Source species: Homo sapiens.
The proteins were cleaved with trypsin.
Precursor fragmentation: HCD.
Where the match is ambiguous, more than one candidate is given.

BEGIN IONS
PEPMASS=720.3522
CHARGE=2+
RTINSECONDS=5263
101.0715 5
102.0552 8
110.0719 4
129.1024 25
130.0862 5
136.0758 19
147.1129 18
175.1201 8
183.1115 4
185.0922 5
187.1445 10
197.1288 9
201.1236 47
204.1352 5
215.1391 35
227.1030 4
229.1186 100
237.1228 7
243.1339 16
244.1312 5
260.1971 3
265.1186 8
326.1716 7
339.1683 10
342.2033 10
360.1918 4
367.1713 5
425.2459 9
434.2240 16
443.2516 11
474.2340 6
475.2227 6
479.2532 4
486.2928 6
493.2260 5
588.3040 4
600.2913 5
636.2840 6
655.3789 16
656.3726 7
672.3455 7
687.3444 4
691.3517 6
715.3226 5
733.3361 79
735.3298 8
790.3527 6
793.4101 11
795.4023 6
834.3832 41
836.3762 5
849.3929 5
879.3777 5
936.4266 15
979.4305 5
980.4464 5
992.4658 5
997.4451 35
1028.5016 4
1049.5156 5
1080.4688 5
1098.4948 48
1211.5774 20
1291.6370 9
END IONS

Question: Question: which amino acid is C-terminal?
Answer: Lysine, K.

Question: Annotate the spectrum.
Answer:
| m/z | ion |
|---|---|
| 147.1129 | y1 +K |
| 434.2240 | y4 +GTQ(+0.98) |
| 636.2840 | y6 +SD |
| 733.3361 | y7 +P |
| 367.1713 | y7++ |
| 834.3832 | y8 +T |
| 997.4451 | y9 +Y |
| 1098.4948 | y10 +T |
| 1211.5774 | y11 +I |
| 229.1186 | b2 +VE |
| 342.2033 | b3 +I |
| 443.2516 | b4 +T |
| 129.1024 | y1-H2O |
| 130.0862 | y1-NH3 |
| 715.3226 | y7-H2O |
| 979.4305 | y9-H2O |
| 588.3040 | b5-H2O |
| 201.1236 | a2 |
| 185.0922 | int(PS) |
| 187.1445 | int(IT-CO) |
| 197.1288 | int(IT-H2O) |
| 215.1391 | int(IT) |
| 237.1228 | int(TY-CO) |
| 243.1339 | int(EI) |
| 265.1186 | int(TY) |
| 479.2532 | int(ITYT) |
| 102.0552 | imm(E) |
| 136.0758 | imm(Y) |

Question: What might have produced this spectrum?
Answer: {"VEITYTPSDGTQ(+0.98)K": 0.99}

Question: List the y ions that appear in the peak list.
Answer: y1, y4, y6, y7, y8, y9, y10 and y11.